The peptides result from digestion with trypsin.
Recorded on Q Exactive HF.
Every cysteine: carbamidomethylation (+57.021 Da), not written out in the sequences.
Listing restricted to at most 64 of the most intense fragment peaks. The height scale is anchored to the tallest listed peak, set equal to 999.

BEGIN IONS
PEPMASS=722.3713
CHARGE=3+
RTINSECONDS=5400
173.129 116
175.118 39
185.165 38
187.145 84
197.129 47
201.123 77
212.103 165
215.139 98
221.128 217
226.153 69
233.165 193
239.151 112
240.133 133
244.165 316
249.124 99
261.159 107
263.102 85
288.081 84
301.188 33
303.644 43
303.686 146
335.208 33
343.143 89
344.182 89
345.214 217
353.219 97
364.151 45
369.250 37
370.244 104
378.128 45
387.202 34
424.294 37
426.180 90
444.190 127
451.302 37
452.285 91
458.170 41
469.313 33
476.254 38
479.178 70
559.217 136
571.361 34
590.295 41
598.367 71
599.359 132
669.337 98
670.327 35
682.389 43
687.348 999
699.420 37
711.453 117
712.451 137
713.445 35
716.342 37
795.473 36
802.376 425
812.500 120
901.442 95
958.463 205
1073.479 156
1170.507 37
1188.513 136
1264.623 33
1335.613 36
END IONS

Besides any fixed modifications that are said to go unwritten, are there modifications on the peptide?
No modifications to list.

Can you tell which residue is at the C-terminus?
Lysine [K].

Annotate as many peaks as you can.
244.165 → y2
345.214 → y3
476.254 → y4
590.295 → y5
687.348 → y6
802.376 → y7
901.442 → y8
958.463 → y9
1188.513 → y11
370.244 → b3
469.313 → b4
669.337 → y6-H2O
670.327 → y6-NH3
1170.507 → y11-H2O
239.151 → b2-H2O
240.133 → b2-NH3
353.219 → b3-NH3
451.302 → b4-H2O
452.285 → b4-NH3
226.153 → b4-H2O^2+
598.367 → b5-H2O
599.359 → b5-NH3
711.453 → b6-H2O
812.500 → b7-H2O
187.145 → internal LT-CO
197.129 → internal LT-H2O
212.103 → internal PN
215.139 → internal LT
221.128 → internal TF-CO
233.165 → internal FL-CO
249.124 → internal TF
261.159 → internal FL
263.102 → internal FD
288.081 → internal DDG
343.143 → internal PNM
364.151 → internal TFD
378.128 → internal FDD
444.190 → internal PNMT
458.170 → internal DPNM
479.178 → internal TFDD

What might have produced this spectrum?
QKLVFLTFDDGVDPNMTPK - very high

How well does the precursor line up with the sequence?
Using the theoretical m/z of 722.3698, one obtains an error of +2.1 ppm.

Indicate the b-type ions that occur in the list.
b3 and b4.